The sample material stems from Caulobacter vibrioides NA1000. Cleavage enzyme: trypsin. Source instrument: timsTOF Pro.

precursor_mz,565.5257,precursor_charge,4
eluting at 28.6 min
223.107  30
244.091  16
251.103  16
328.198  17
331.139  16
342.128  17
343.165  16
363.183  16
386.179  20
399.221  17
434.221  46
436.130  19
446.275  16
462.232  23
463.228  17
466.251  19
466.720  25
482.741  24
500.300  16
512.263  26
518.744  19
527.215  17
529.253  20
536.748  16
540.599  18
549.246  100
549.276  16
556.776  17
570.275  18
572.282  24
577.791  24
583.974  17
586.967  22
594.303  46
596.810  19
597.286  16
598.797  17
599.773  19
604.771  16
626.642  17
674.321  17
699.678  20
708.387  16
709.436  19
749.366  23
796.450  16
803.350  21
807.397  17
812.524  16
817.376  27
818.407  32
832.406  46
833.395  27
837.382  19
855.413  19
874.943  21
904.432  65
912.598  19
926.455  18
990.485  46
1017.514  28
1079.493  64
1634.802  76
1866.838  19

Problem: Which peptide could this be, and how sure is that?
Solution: YSNFLHGQSAHIAQGVDATDK
Assignment confidence: very high, 99%

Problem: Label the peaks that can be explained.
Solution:
m/z 223.11: a2
m/z 251.10: b2
m/z 363.18: y3
m/z 434.22: y4
m/z 462.23: int. SNFL
m/z 549.25: y5
m/z 577.79: y11++
m/z 749.37: y15++
m/z 833.40: y8
m/z 904.43: y9
m/z 1017.51: y10
m/z 1634.80: y16